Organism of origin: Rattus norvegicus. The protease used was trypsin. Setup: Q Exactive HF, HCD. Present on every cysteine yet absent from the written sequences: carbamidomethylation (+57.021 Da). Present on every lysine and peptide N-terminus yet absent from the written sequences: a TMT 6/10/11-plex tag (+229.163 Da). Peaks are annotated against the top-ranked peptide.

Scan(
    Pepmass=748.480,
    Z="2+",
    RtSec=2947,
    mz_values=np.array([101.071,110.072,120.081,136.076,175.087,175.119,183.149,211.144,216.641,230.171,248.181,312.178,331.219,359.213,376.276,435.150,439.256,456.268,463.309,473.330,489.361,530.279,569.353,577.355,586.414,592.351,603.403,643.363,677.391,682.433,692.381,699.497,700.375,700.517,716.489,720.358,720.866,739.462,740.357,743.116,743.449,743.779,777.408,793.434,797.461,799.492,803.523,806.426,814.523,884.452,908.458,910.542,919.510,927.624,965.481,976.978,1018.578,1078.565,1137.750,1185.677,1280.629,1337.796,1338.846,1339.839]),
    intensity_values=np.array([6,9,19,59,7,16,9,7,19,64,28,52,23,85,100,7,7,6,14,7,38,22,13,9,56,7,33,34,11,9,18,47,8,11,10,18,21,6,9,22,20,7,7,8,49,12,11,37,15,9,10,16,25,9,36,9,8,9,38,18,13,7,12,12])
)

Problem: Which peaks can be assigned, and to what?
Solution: y1 +K at 376.28 | y2 +L at 489.36 | y3 +P at 586.41 | y4 +L at 699.50 | y5 +D at 814.52 | y8 +PIL at 1137.75 | b1 +E at 359.21 | b2 +P at 456.27 | b3 +I at 569.35 | b4 +L at 682.43 | b5 +D at 797.46 | b6 +L at 910.54 | a1 at 331.22 | p-H2O^2 at 739.46 | int(PILD) at 439.26 | intact tag at 230.17

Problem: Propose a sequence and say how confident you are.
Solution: EPILDLPLK, probability 99%

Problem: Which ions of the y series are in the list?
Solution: y1, y2, y3, y4, y5 and y8.

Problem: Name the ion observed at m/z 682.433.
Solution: m/z 682.433 corresponds to b4, i.e. the first 4 residues (EPIL), charge 1+.